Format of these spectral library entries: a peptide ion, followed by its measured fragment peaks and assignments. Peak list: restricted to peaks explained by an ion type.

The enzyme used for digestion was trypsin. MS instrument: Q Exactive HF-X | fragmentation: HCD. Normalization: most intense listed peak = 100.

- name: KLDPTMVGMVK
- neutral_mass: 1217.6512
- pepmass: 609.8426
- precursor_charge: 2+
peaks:
129.104 [100] = y1-H2O | 862.463 [61] = y8 | 357.217 [40] = b3 | 977.491 [32] = y9 | 147.115 [28] = y1 |
434.249 [17] = y4 | 130.088 [13] = y1-NH3 | 1090.579 [13] = y10 | 973.497 [13] = b9 | 104.055 [12] = imm M |
242.190 [11] = b2 | 246.185 [10] = y2 | 339.207 [10] = b3-H2O | 101.109 [8] = a1 | 842.455 [8] = b8 |
340.190 [8] = b3-NH3 | 533.320 [7] = y5
$$$$
Estimated confidence: 99%

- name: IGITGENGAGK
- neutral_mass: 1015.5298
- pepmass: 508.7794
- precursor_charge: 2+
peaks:
129.104 [100] = y1-H2O | 733.357 [94] = y8 | 903.460 [61] = y10 | 632.307 [50] = y7 | 147.115 [37] = y1 |
171.115 [26] = b2 | 130.088 [22] = y1-NH3 | 143.120 [18] = a2 | 187.111 [18] = y2-NH3 | 446.243 [15] = y5 |
204.137 [14] = y2 | 846.441 [12] = y9 | 332.198 [10] = y4 | 102.057 [10] = imm E | 272.163 [10] = internal GIT |
275.175 [7] = y3
$$$$
Estimated confidence: 99%

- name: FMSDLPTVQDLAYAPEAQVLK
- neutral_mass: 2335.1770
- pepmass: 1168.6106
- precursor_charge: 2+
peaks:
784.466 [100] = y7 | 855.505 [54] = y8 | 1018.570 [47] = y9 | 1089.608 [41] = y10 | 1742.959 [40] = y16 |
1445.778 [36] = y13 | 481.181 [32] = b4 | 566.272 [27] = a5 | 1317.722 [25] = y12 | 871.980 [25] = y16²⁺ |
541.268 [23] = internal PTVQD | 251.124 [21] = a2 | 594.266 [21] = b5 | 279.119 [19] = b2 | 1202.693 [17] = y11 |
463.228 [17] = internal DLAY | 316.154 [17] = internal SDL | 334.111 [13] = internal MSD | 1428.758 [12] = y13-NH3 | 426.240 [12] = internal PTVQ |
558.368 [11] = y5 | 447.196 [11] = internal MSDL | 525.271 [11] = internal PEAQV | 260.200 [10] = y2 | 873.428 [10] = b8-H2O |
654.356 [10] = internal PTVQDL | 120.082 [10] = imm F | 1544.855 [9] = y14 | 129.104 [9] = y1-H2O | 280.169 [9] = internal PTV-H2O |
576.254 [9] = b5-H2O | 181.100 [8] = internal PT-H2O | 487.330 [8] = y4 | 359.270 [8] = y3 | 147.114 [7] = y1 |
199.111 [7] = internal PT | 891.438 [7] = b8 | 638.354 [6] = internal PEAQVL | 298.143 [6] = internal APE | 298.180 [6] = internal PTV
$$$$
Estimated confidence: 99%

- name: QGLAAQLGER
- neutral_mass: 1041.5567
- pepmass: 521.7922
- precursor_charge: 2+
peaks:
512.787 [100] = precursor-H2O²⁺ | 673.372 [51] = y6 | 744.409 [49] = y7 | 602.333 [34] = y5 | 175.121 [28] = y1 |
353.186 [27] = b4-NH3 | 474.273 [26] = y4 | 361.187 [26] = y3 | 282.148 [25] = b3-NH3 | 242.153 [18] = internal QL |
299.175 [16] = b3 | 857.495 [16] = y8 | 168.079 [16] = b2-H2O | 186.090 [15] = b2 | 914.515 [12] = y9 |
424.225 [10] = b5-NH3 | 101.072 [9] = a1 | 352.202 [6] = b4-H2O | 281.165 [6] = b3-H2O | 158.094 [6] = a2 |
585.308 [6] = y5-NH3 | 457.242 [5] = y4-NH3 | 169.063 [3] = b2-NH3 | 271.144 [3] = internal AAQ | 584.322 [3] = y5-H2O
$$$$
Estimated confidence: 99%